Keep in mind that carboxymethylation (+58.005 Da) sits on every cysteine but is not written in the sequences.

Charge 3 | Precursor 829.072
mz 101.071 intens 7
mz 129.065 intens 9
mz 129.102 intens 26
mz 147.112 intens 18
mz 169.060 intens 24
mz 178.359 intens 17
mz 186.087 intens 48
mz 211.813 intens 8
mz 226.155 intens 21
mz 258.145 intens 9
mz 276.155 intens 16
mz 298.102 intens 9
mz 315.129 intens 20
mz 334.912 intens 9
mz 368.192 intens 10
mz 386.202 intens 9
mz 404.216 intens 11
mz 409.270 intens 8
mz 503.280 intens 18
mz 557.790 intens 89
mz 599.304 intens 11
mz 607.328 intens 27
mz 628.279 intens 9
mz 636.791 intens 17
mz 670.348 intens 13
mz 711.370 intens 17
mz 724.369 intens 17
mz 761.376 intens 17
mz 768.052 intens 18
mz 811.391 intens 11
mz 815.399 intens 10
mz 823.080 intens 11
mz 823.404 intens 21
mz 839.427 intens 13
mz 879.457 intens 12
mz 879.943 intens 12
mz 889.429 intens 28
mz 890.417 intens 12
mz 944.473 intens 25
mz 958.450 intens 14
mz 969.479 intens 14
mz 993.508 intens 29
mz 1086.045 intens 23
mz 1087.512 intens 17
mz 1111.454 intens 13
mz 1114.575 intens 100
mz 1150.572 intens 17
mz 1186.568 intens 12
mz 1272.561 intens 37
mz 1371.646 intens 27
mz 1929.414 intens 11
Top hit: GQEGQVEKTEADVPKEQEVQEK (confidence 0.99)
Calculated monoisotopic mass: 2484.1980 Da; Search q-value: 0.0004; Organism: Homo sapiens
Annotated peaks: imm. Q (101.071), y1-H2O+ (129.102), y1+ (147.112), b2-NH3+ (169.060), b2+ (186.087), internal PK (226.155), y2-H2O+ (258.145), y2+ (276.155), b3-NH3+ (298.102), b3+ (315.129), y3-H2O+ (386.202), y3+ (404.216), y4+ (503.280), y9++ (557.790), y10++ (607.328), b12-NH3++ (628.279), b12++ (636.791), internal PKEQEV (711.370), y19+++ (724.369), y14++ (815.399), precursor-H2O+++ (823.080), precursor-NH3+++ (823.404), y15++ (879.457), y7+ (889.429), y17++ (993.508), y19++ (1086.045), y9+ (1114.575), y20++ (1150.572), b12+ (1272.561), b13+ (1371.646)

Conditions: Sample organism: Homo sapiens. Sample conditions: material: sperm; extract: acid-extracted protamines, gel bands of protamine 1 and 2. The proteins had been digested by trypsin. The data come from Orbitrap Fusion Lumos.